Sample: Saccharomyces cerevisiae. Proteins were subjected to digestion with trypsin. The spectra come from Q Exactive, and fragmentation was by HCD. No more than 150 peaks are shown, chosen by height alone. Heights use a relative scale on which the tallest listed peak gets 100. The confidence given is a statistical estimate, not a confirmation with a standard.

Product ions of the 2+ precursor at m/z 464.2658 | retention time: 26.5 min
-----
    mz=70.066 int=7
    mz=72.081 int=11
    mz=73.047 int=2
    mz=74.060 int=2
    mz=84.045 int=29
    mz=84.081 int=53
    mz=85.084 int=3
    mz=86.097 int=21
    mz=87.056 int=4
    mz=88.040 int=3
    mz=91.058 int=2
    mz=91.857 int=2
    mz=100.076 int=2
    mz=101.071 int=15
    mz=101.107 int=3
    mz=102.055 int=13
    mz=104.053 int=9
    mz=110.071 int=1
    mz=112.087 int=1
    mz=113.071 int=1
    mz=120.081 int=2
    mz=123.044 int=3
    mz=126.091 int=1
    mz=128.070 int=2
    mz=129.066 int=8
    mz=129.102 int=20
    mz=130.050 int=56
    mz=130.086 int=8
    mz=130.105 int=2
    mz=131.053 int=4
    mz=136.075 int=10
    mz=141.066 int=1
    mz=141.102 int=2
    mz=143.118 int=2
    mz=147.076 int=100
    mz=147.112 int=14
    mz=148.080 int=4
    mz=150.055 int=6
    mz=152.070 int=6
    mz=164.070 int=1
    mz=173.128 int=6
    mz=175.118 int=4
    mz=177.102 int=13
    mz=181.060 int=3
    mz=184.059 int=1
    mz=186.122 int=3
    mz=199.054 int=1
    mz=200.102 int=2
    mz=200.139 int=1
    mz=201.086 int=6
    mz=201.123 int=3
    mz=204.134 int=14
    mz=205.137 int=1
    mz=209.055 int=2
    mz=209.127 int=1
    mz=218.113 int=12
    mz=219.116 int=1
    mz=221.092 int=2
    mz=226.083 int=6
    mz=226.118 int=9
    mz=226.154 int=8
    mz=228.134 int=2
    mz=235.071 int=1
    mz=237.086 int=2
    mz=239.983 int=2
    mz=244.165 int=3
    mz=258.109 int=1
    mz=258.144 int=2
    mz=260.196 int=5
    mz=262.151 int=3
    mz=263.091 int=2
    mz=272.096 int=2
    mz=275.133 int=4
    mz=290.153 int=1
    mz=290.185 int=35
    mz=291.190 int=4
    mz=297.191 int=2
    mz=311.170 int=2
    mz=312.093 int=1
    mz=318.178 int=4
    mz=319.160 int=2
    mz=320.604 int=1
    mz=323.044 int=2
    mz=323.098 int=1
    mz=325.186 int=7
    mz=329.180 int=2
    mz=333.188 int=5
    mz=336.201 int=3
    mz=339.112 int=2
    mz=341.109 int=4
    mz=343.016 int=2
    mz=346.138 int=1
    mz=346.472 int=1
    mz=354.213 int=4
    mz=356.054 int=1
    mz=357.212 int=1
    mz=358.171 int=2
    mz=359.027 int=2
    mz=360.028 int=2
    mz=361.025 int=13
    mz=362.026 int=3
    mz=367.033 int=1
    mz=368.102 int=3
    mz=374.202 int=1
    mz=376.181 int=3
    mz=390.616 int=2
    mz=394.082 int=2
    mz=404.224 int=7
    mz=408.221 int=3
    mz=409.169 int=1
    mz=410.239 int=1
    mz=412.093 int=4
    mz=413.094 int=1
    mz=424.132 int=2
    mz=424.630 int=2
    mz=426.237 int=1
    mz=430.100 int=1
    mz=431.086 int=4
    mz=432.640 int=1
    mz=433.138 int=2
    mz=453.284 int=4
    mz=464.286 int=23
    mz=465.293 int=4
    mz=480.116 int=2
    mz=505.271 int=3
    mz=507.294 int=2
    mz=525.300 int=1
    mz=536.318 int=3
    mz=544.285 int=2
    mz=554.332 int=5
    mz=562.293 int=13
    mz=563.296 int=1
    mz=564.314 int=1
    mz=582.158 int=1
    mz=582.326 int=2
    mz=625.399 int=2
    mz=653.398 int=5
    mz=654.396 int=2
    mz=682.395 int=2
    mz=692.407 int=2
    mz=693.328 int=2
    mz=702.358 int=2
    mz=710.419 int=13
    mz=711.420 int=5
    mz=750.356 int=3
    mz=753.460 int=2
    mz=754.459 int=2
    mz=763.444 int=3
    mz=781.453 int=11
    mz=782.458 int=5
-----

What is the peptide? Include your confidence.
KPQVTVGAQ (prob. 0.99)

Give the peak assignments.
imm P: 70.066
imm V: 72.081
imm T: 74.060
imm Q-NH3: 84.045
imm K-NH3: 84.081
imm K-NH3 M+1: 85.084
imm Q: 101.071
a(1): 101.107
y(1)-H2O: 129.066
y(1)-NH3: 130.050
y(1)-NH3 M+1: 131.053
y(1): 147.076
y(1) M+1: 148.080
y(2)-H2O: 200.102
y(2)-NH3: 201.086
b(2)-NH3: 209.127
y(2): 218.113
y(2) M+1: 219.116
b(2): 226.154
int. VGA: 228.134
y(3)-NH3: 258.109
int. TVG: 258.144
y(3): 275.133
int. QVT-H2O: 311.170
int. PQV: 325.186
int. QVT: 329.180
b(3)-H2O: 336.201
b(3): 354.213
int. VTVG: 357.212
y(4): 374.202
int. PQVT: 426.237
b(4): 453.284
int. PQVTV: 525.300
b(5)-H2O: 536.318
b(5): 554.332
int. PQVTVG: 582.326
a(6): 625.399
b(6): 653.398
b(6) M+1: 654.396
b(7)-H2O: 692.407
b(7): 710.419
b(7) M+1: 711.420
a(8): 753.460
a(8) M+1: 754.459
b(8)-H2O: 763.444
b(8): 781.453
b(8) M+1: 782.458